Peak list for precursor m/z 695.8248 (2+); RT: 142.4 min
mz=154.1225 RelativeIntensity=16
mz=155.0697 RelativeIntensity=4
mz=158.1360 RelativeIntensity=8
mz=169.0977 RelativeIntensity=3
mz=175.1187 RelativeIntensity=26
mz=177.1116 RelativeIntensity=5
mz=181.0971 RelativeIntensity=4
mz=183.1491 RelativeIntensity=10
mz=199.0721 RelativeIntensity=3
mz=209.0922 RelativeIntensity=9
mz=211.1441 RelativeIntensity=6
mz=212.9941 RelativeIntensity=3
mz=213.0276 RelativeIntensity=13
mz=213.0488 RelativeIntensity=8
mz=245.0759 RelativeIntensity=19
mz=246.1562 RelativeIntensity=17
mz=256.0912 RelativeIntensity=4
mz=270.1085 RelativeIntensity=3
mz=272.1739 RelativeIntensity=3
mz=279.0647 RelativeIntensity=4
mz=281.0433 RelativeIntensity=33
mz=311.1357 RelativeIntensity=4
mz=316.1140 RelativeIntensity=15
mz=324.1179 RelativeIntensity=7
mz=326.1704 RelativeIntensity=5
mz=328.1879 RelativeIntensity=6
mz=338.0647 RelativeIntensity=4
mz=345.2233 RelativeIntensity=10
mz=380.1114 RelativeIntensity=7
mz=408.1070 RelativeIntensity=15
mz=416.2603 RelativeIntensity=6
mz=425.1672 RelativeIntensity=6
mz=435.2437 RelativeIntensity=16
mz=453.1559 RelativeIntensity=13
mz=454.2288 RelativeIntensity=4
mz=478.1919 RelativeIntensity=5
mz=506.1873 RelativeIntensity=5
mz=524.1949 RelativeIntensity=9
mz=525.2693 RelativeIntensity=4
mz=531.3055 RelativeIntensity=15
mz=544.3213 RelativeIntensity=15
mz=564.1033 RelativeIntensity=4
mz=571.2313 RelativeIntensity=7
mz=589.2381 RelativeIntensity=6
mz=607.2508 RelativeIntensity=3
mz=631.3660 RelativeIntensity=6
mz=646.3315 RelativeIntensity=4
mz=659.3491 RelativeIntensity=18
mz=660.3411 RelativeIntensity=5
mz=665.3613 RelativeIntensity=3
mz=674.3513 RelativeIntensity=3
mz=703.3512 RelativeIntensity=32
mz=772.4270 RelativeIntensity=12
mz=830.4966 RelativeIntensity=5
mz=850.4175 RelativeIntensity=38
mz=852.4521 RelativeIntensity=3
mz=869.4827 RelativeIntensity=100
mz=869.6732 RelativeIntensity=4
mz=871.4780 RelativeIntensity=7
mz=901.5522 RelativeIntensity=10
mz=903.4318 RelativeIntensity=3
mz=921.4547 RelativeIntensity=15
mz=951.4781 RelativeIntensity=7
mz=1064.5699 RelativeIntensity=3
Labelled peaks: y1 +R at 175.12; y2 +A at 246.16; y3 +V at 345.22; y4 +W at 531.31; y5 +D at 646.33; y6 +G at 703.35; y7 +F at 850.42; y8 +A at 921.45; b2-NH3 at 209.09; b3-NH3 at 324.12; b4-NH3 at 453.16; b5-NH3 at 524.19; int DEA at 316.11
Peptide call: QPDEAFGDWVAR
Certainty: very high, 99%
Theoretical neutral mass: 1389.6313 Da | Share of listed intensity explained: 31% | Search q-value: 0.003 | Precursor neutral mass: 1389.635 Da | Stretches of unproven order: Q1-E4

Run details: Sample: Chlamydomonas reinhardtii. Sample conditions: material: cells; extract: N-terminal peptides enriched by strong cation exchange; mix: wild type (light label) and metacaspase mutant (heavy label). Protein digestion was performed with trypsin. Note that the data were acquired on Q Exactive HF with HCD fragmentation.